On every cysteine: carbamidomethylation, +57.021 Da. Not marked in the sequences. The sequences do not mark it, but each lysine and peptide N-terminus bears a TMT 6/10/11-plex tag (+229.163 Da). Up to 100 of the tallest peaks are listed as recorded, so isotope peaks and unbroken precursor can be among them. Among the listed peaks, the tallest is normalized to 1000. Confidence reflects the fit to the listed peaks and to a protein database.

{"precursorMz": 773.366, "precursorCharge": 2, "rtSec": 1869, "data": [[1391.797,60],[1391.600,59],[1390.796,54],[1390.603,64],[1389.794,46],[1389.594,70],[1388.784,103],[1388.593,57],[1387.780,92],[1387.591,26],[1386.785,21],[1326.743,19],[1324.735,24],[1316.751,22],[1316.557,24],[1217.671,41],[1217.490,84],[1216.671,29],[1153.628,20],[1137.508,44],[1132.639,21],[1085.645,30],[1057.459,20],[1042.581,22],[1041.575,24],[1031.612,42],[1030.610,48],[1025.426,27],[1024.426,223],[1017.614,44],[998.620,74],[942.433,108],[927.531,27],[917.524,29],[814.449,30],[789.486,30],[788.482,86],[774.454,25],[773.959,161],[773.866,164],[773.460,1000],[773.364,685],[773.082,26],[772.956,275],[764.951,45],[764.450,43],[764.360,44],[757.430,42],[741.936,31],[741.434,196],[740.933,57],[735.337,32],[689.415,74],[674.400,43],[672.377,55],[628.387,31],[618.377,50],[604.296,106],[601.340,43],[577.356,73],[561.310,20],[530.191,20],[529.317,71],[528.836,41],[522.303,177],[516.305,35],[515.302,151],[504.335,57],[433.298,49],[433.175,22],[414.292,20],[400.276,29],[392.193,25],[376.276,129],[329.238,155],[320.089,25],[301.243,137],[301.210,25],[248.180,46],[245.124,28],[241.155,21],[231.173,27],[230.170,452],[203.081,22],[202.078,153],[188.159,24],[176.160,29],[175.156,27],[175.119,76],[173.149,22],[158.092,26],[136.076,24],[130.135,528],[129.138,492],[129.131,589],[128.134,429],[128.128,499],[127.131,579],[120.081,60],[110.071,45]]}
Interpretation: VCDMSSDIFSR (confidence 99%)
PTMs: only the fixed ones; Formula: C61[13C]4H105N16[15N]O22S2; Calculated mass: 1544.7166 Da; Backbone bonds with an ion: 7 of 10; Cleavage: one end was not made by the enzyme; Order not shown by the fragments: S5-D7, F9-S10
Peaks accounted for: F immonium (120.081), tag reporter (127.131), tag reporter (128.128), tag reporter (128.134), tag reporter (129.131), tag reporter (129.138), tag reporter (130.135), y1-NH3 (158.092), y1 (175.119), intact tag (230.170), intact tag 13C (231.173), y2-NH3 (245.124), a1 (301.243), b1 (329.238), y3-NH3 (392.193), y4 (522.303), b3 (604.296), b4 (735.337), parent-H2O++ (764.360), parent++ (773.364), parent++ 13C (773.866), y8 (942.433), b7 (1024.426), b7 13C (1025.426), y9 (1057.459), b8 (1137.508), y10 (1217.490)

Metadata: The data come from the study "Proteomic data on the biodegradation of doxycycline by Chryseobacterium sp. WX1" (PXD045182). Source species: Chryseobacterium sp. P567. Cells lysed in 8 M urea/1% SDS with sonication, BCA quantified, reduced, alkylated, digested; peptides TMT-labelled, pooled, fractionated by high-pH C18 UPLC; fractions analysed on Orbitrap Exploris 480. For digestion, trypsin was used. Fragment spectra were generated by HCD and measured on Orbitrap Exploris 480.